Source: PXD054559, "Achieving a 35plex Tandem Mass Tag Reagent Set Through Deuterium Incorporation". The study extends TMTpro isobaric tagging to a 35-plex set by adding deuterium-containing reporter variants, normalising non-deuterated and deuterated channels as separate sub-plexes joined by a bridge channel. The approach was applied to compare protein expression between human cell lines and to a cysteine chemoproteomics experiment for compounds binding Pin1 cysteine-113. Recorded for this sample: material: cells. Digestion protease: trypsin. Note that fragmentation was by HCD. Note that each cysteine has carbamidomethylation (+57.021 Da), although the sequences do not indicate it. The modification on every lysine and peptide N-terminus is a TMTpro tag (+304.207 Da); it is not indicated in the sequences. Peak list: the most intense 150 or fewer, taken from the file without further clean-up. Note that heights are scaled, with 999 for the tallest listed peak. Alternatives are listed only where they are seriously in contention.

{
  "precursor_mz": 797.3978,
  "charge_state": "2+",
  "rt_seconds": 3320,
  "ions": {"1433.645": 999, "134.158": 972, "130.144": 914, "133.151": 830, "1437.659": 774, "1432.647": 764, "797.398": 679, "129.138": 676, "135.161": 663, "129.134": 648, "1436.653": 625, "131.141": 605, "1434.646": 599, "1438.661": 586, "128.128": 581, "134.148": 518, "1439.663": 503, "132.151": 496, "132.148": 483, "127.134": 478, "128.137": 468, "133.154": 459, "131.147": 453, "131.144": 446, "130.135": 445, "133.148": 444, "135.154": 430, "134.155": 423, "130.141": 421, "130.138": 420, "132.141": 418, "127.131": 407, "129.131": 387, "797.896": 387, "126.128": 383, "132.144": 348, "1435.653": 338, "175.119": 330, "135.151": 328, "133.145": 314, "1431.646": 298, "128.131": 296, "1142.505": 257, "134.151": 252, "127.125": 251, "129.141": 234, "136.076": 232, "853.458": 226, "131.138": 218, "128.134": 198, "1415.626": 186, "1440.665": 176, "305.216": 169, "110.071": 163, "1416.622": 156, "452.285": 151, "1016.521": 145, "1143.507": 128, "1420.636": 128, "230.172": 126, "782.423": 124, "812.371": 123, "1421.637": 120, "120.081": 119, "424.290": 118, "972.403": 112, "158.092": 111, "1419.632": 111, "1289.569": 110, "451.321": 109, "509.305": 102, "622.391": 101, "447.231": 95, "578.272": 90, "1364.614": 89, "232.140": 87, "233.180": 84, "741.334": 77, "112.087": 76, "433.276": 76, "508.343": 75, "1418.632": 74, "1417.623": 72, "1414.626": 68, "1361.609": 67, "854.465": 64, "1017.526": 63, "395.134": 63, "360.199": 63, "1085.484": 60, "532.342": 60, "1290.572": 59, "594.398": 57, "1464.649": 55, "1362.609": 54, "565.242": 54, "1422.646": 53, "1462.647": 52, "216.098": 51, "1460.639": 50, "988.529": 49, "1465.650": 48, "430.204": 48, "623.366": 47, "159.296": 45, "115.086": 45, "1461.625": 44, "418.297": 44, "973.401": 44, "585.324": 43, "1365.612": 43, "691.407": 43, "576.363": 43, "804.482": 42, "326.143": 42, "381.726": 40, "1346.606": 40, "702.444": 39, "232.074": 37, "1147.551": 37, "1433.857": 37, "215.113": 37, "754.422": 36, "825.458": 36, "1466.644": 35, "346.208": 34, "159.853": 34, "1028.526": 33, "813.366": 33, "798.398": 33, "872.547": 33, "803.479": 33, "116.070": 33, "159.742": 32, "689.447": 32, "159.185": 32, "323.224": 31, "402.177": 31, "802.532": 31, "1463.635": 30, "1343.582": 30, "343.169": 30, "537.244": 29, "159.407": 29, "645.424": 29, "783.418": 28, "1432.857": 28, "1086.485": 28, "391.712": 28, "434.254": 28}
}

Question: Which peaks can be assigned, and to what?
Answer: 175.119 y1 +R, 232.140 y2 +G, 360.199 y3 +Q, 447.231 y4 +S, 578.272 y5 +M, 741.334 y6 +Y, 812.371 y7 +A, 972.403 y8 +C, 1085.484 y9 +L, 1142.505 y10 +G, 452.285 b1 +F, 509.305 b2 +G, 622.391 b3 +L, 782.423 b4 +C, 853.458 b5 +A, 1016.521 b6 +Y, 1147.551 b7 +M, 158.092 y1-NH3, 215.113 y2-NH3, 343.169 y3-NH3, 430.204 y4-NH3, 424.290 a1, 594.398 a3, 754.422 a4, 825.458 a5, 988.529 a6, 797.398 precursor 2+, 112.087 imm. R-NH3, 120.081 imm. F, 136.076 imm. Y, 305.216 cleaved tag, 126.128 reporter, 127.125 reporter, 127.131 reporter, 127.134 reporter, 128.128 reporter, 128.131 reporter, 128.134 reporter, 128.137 reporter, 129.131 reporter, 129.134 reporter, 129.138 reporter, 129.141 reporter, 130.135 reporter, 130.138 reporter, 130.141 reporter, 130.144 reporter, 131.138 reporter, 131.141 reporter, 131.144 reporter, 131.147 reporter, 132.141 reporter, 132.144 reporter, 132.148 reporter, 132.151 reporter, 133.145 reporter, 133.148 reporter, 133.151 reporter, 133.154 reporter, 134.148 reporter, 134.151 reporter, 134.155 reporter, 134.158 reporter, 135.151 reporter, 135.154 reporter, 135.161 reporter, 797.896 precursor 2+ M+1, 798.398 precursor 2+ M+2, 854.465 b5 M+1, 973.401 y8 M+1, 1017.526 b6 M+1, 1086.485 y9 M+1, 1143.507 y10 M+1

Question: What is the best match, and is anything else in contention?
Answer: FGLCAYMSQGR
P(correct): 0.99

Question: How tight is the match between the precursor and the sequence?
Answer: The mass error is +2.9 ppm, as the calculated m/z is 797.3955.

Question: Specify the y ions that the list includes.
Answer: y1, y2, y3, y4, y5, y6, y7, y8, y9 and y10.